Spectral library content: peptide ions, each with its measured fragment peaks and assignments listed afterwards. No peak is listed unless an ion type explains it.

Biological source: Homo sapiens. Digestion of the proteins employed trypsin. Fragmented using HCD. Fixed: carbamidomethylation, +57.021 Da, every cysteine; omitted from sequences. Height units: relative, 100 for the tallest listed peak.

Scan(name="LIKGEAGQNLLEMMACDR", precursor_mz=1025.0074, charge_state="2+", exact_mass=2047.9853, moz=[175.120,199.182,227.178,315.169,386.208,412.295,450.181,521.217,541.340,612.381,652.257,783.296,911.505,911.921,968.476,1016.012,1016.497,1137.667,1138.515,1252.559,1380.626,1397.726,1437.635,1508.691,1528.792,1694.747,1822.815], relInt=[27,22,13,6,7,7,11,22,14,20,25,35,13,100,13,19,32,6,15,17,15,6,43,27,11,54,6], label=["y(1)","a(2)","b(2)","int. KGE","int. KGEA","b(4)","y(3)","y(4)","b(5)","b(6)","y(5)","y(6)","b(9)","y(16)^2","y(17)^2","p-H2O^2","p-NH3^2","b(11)","y(9)","y(10)","y(11)","b(13)","y(12)","y(13)","b(14)","y(15)","y(16)"])
How sure: secure

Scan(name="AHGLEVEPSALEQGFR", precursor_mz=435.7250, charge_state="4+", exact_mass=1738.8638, moz=[101.072,102.056,110.072,120.081,157.098,157.134,158.092,167.082,175.119,185.093,185.129,201.124,209.105,229.119,238.119,240.098,243.135,256.130,258.109,266.126,300.156,322.188,351.213,369.215,379.210,442.230,480.254,490.242,502.763,507.269,508.253,579.326,607.321,618.303,636.311,736.364,749.396,820.434,907.464], relInt=[15,100,13,86,25,70,12,28,42,25,32,19,40,16,37,29,14,36,22,29,10,14,11,17,99,15,14,36,34,60,90,15,70,11,41,24,24,36,59], label=["imm Q","imm E","imm H","imm F","int. PS-CO","int. AL-CO","y(1)-NH3","int. PS-H2O","y(1)","int. PS","int. AL","int. EV-CO","b(2)","int. EV","int. PSA-H2O","int. EQ-H2O","int. LE","int. PSA","int. EQ","b(3)","int. GLE","y(2)","a(4)","int. PSAL","b(4)","int. ALEQ","a(5)","b(5)-H2O","y(9)^2","y(4)","b(5)","a(6)","b(6)","y(5)-H2O","y(5)","b(7)","y(6)","y(7)","y(8)"])
How sure: secure

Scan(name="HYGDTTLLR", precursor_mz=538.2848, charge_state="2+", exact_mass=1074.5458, moz=[110.073,136.077,158.094,175.121,189.089,217.084,271.179,273.138,288.206,301.133,340.144,473.185,502.337,603.391,718.418,775.440,788.366,920.492,938.505], relInt=[87,6,3,19,4,5,4,56,9,51,4,4,1,29,6,100,4,3,87], label=["imm H","imm Y","y(1)-NH3","y(1)","int. DT-CO","int. DT","y(2)-NH3","a(2)","y(2)","b(2)","b(3)-H2O","b(4)","y(4)","y(5)","y(6)","y(7)","b(7)","y(8)-H2O","y(8)"])
How sure: secure

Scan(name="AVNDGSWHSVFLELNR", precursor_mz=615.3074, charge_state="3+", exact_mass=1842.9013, moz=[110.071,120.081,143.118,159.091,171.112,175.119,230.076,257.158,285.156,374.133,402.244,531.287,557.802,644.371,722.873,780.384,780.883,791.443,828.404,828.894,837.409,890.511,977.540,1114.603], relInt=[22,24,100,5,21,26,6,7,11,7,6,28,9,11,41,10,11,45,9,24,58,10,57,22], label=["imm H","imm F","a(2)","imm W","b(2)","y(1)","int. ND","a(3)","b(3)","int. NDGS","y(3)","y(4)","y(9)^2","y(5)","y(12)^2","y(13)^2","y(13)^2 iso1","y(6)","y(14)-H2O^2","y(14)-NH3^2","y(14)^2","y(7)","y(8)","y(9)"])
How sure: secure

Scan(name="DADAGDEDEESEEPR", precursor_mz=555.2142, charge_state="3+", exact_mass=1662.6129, moz=[102.056,159.077,175.119,187.072,255.144,272.172,302.099,373.136,401.214,412.147,430.159,530.260,617.291,728.319,746.335,875.387], relInt=[88,71,33,58,6,100,49,15,29,27,11,30,91,16,46,7], label=["imm E","a(2)","y(1)","b(2)","y(2)-NH3","y(2)","b(3)","b(4)","y(3)","b(5)-H2O","b(5)","y(4)","y(5)","y(6)-H2O","y(6)","y(7)"])
How sure: secure

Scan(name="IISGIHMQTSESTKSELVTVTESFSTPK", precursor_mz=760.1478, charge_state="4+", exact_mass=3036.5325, moz=[102.056,110.072,120.082,129.103,147.114,173.130,183.114,199.182,201.125,203.104,217.083,227.177,231.099,244.167,330.167,345.216,395.205,432.248,579.318,666.350,777.384,795.393,865.432,878.429,880.471,896.442,921.972,937.806,995.510,1013.027,1022.034,1062.559,1096.559,1195.628,1197.609,1284.641,1385.686], relInt=[5,6,11,17,5,26,5,91,13,9,5,33,11,38,7,12,7,11,14,50,5,46,15,6,8,100,19,16,25,22,15,5,33,10,11,5,7], label=["imm E","imm H","imm F","y(1)-H2O","y(1)","int. IS-CO","int. IS-H2O","a(2)","int. IS","int. TE-CO","int. SE","b(2)","int. TE","y(2)","int. SEL","y(3)","int. SGIH","y(4)","y(5)","y(6)","y(7)-H2O","y(7)","b(16)^2","y(8)-H2O","b(8)","y(8)","b(17)^2","y(26)^3","y(9)","b(19)-H2O^2","b(19)^2","b(20)-H2O^2","y(10)","y(11)","b(11)","b(12)","b(13)"])
How sure: secure